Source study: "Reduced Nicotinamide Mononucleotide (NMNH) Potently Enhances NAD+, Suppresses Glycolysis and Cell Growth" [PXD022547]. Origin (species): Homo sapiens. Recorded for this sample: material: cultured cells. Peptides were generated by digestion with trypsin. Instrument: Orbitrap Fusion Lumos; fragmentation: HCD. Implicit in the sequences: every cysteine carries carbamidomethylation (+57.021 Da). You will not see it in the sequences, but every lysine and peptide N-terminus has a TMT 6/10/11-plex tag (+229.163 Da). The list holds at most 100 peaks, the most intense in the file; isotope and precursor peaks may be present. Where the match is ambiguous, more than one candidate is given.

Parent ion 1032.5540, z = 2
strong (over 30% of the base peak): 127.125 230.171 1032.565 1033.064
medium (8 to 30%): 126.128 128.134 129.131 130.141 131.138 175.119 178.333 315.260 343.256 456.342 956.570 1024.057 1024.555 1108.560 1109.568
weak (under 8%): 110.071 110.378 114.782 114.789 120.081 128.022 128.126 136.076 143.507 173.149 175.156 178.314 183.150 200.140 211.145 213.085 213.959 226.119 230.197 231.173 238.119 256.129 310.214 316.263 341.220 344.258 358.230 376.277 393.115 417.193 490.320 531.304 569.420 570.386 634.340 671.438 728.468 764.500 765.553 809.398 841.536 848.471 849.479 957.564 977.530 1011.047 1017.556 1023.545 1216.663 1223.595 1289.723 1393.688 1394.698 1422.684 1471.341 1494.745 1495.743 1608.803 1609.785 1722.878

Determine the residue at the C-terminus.
Arginine, i.e. R.

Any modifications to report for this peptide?
No modifications to list.

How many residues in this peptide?
Peptide length = 16 residues.

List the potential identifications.
ILNTGLDMETLSICVR (confidence 0.99)

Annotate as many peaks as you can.
ion	m/z
reporter	126.128
reporter	127.125
reporter	128.126
reporter	128.134
reporter	129.131
reporter	130.141
reporter	131.138
y1	175.119
cleaved tag	230.171
cleaved tag 13C	231.173
a1	315.260
a1 13C	316.263
b1	343.256
b1 13C	344.258
y3-NH3	417.193
b2	456.342
b3	570.386
y5	634.340
b4	671.438
b5	728.468
b6	841.536
y7	848.471
y7 13C	849.479
b7	956.570
y8	977.530
precursor-H2O(2+)	1023.545
precursor-NH3(2+)	1024.057
precursor-NH3(2+) 13C	1024.555
precursor(2+)	1032.565
y9	1108.560
y9 13C	1109.568
b9	1216.663
y10	1223.595
y12	1393.688
y12 13C	1394.698
y13	1494.745
y13 13C	1495.743
y14	1608.803

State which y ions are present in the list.
y1, y5, y7, y8, y9, y10, y12, y13 and y14.

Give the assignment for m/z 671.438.
m/z 671.438 represents b4, namely the first 4 residues (ILNT), charge 1+.